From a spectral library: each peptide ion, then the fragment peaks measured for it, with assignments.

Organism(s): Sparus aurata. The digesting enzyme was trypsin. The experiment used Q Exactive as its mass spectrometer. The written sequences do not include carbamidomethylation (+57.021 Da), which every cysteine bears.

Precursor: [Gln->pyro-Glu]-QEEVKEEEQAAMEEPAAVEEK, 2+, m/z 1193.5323
169.096 [11] (internal-PA)
175.118 [7]
196.449 [11]
204.085 [22]
240.132 [27] (internal-PAA)
241.079 [10] (b_2)
258.143 [20] (y_2-H2O)
276.153 [20] (y_2)
282.892 [11]
339.200 [6] (internal-PAAV)
369.174 [11] (internal-EPAA)
370.122 [25] (b_3)
387.185 [29] (y_3-H2O)
405.195 [22] (y_3)
441.195 [17] (a_4)
442.007 [9]
442.033 [8]
468.242 [16] (internal-PAAVE)
469.190 [18] (b_4)
504.262 [37] (y_4)
516.227 [9] (internal-KEEE)
533.289 [7]
575.299 [29] (y_5)
592.260 [7] (b_10++)
597.285 [22] (b_5)
646.338 [8] (y_6)
708.318 [21] (b_6-H2O)
715.320 [8]
725.375 [7] (y_7-H2O)
726.325 [37] (b_6)
743.388 [100] (y_7)
785.807 [15]
786.354 [9]
837.356 [9] (b_7-H2O)
854.420 [10] (y_8-H2O)
855.365 [19] (b_7)
872.428 [28] (y_8)
885.434 [7]
959.436 [18] (y_17++)
984.411 [17] (b_8)
1001.477 [23] (y_9)
1008.968 [13] (y_18++)
1015.490 [8]
1112.472 [11] (b_9)
1132.512 [39] (y_10)
1183.504 [15] (b_10)
1184.519 [21] (precursor-H2O++)
1203.549 [40] (y_11)
1254.538 [22] (b_11)
1274.583 [39] (y_12)
1385.602 [20]
1402.639 [16] (y_13)
1514.624 [17] (b_13)
1531.680 [21] (y_14)
1626.627 [8] (b_14-NH3)
1643.663 [46] (b_14)
1660.724 [21] (y_15)
1768.149 [9]
1771.770 [8] (y_16-H2O)
1789.766 [18] (y_16)
1882.782 [11] (b_17)
1918.860 [9]
1981.856 [10] (b_18)
2110.883 [8] (b_19)
Probability correct: 99%

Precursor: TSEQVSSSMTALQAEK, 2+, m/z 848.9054
129.065 [5]
129.102 [13] (y_1-H2O)
130.085 [6] (y_1-NH3)
143.081 [6]
147.075 [6]
147.112 [13] (y_1)
161.091 [8] (a_2)
171.076 [12] (b_2-H2O)
175.118 [5]
186.087 [10]
187.070 [4]
189.086 [15] (b_2)
199.071 [10] (internal-SE-H2O)
200.138 [9] (internal-QV-CO)
217.081 [8] (internal-SE)
228.133 [7] (internal-QV)
240.097 [24] (internal-EQ-H2O)
242.149 [4] (internal-LQ)
257.123 [21]
258.107 [29] (internal-EQ)
258.144 [6] (y_2-H2O)
276.154 [5] (y_2)
282.892 [5]
300.118 [21] (b_3-H2O)
311.170 [6]
312.153 [5]
315.201 [5]
318.128 [9] (b_3)
327.128 [5] (internal-SEQ-H2O)
335.154 [18]
339.165 [6]
345.138 [16] (internal-SEQ)
347.191 [16] (y_3)
426.197 [5]
428.177 [11] (b_4-H2O)
444.208 [5] (internal-SEQV)
446.186 [33] (b_4)
457.238 [5] (y_4-H2O)
458.223 [5] (y_4-NH3)
475.249 [18] (y_4)
492.207 [4]
493.755 [5]
517.261 [6] (a_5)
527.246 [6] (b_5-H2O)
545.252 [13] (b_5)
588.334 [19] (y_5)
659.370 [12] (y_6)
660.298 [5]
681.334 [7] (y_13-H2O++)
760.417 [19] (y_7)
785.840 [5]
891.454 [12] (y_8)
978.489 [22] (y_9)
989.499 [4]
1065.519 [27] (y_10)
1134.545 [6] (y_11-H2O)
1139.518 [5]
1152.551 [100] (y_11)
1196.538 [8]
1251.621 [35] (y_12)
1325.578 [5]
1362.654 [6] (y_13-NH3)
1379.676 [5] (y_13)
1389.693 [8]
Probability correct: 99%